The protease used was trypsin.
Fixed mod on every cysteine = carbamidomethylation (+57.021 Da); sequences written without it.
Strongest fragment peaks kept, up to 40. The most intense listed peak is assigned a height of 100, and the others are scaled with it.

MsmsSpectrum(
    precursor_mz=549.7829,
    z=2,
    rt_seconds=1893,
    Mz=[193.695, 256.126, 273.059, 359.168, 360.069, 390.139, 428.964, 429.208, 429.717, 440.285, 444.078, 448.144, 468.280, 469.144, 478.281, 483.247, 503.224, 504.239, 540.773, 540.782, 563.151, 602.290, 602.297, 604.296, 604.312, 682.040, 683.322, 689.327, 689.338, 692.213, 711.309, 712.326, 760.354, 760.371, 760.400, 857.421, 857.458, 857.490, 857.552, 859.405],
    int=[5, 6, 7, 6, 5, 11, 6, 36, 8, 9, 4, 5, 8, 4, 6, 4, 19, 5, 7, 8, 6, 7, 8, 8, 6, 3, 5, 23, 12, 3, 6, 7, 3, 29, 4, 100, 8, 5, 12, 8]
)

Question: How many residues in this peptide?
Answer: 9 amino acid residues.

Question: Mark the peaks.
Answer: y2 = 390.14, y3 = 503.22, y4 = 602.30, y5 = 689.33, y6 = 760.37, y7 = 857.42, y7++ = 429.21, precursor-H2O++ = 540.78, internal PASVL = 468.28, internal PASVLY(ph) = 711.31

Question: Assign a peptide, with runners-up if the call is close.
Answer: QIPASVLY(ph)K (99%)

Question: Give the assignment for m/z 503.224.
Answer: The peak at m/z 503.224 comes from y3, that is, the last 3 residues (LYK), charge 1+.

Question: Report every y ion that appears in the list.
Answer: y2, y3, y4, y5, y6 and y7.

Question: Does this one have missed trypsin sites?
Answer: None were missed.